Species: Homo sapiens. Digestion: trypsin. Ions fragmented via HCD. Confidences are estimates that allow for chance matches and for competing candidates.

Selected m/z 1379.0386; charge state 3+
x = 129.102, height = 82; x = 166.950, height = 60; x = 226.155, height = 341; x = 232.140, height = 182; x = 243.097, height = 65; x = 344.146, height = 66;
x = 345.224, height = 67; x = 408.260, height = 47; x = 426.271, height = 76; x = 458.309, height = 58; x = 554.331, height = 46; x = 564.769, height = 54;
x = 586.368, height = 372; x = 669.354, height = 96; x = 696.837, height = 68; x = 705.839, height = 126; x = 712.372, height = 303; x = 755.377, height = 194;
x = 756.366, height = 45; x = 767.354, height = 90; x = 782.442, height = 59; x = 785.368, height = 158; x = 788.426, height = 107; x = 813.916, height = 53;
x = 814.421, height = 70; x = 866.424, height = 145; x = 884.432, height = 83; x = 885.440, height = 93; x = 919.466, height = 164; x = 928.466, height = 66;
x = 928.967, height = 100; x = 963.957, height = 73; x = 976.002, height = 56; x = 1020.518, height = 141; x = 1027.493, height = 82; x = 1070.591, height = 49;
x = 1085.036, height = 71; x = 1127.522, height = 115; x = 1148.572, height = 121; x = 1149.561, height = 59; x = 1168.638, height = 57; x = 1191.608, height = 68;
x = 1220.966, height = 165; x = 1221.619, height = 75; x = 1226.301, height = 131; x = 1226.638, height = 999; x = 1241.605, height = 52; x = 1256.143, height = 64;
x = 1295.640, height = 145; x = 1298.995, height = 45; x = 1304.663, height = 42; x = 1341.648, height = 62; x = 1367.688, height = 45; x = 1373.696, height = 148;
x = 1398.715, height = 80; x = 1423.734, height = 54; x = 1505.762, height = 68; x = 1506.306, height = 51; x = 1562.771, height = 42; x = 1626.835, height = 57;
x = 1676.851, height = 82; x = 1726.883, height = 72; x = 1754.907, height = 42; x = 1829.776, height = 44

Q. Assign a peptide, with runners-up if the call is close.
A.
1) [+42.0106]-AETDPKTVQDLTSVVQTLLQQMQDKFQTMSDQIIGR (99%)

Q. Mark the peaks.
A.
232.140  y2
345.224  y3
458.309  y4
586.368  y5
788.426  y7
919.466  y8
1020.518  y9
1148.572  y10
1295.640  y11
1423.734  y12
712.372  y12^2+
1027.493  y17^2+
1304.663  y22^2+
243.097  b2
344.146  b3
785.368  b7
884.432  b8
1127.522  b10
1341.648  b12
1626.835  b15
813.916  b15^2+
928.466  b17^2+
767.354  b7-H2O
866.424  b8-H2O
705.839  b13-H2O^2+
755.377  b14-H2O^2+
976.002  b18-H2O^2+
226.155  internal PK
426.271  internal PKTV
554.331  internal PKTVQ
669.354  internal PKTVQD
814.421  b15^2+ isotope
885.440  b8 isotope
928.967  b17^2+ isotope

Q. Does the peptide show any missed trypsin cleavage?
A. Yes, 2; the enzyme did not cut after K6 and K25.

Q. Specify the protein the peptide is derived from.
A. Heat shock factor-binding protein 1 (HSBP1, O75506), residues 2 to 37.

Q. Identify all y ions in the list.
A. y2, y3, y4, y5, y7, y8, y9, y10, y11, y12, y17 and y22.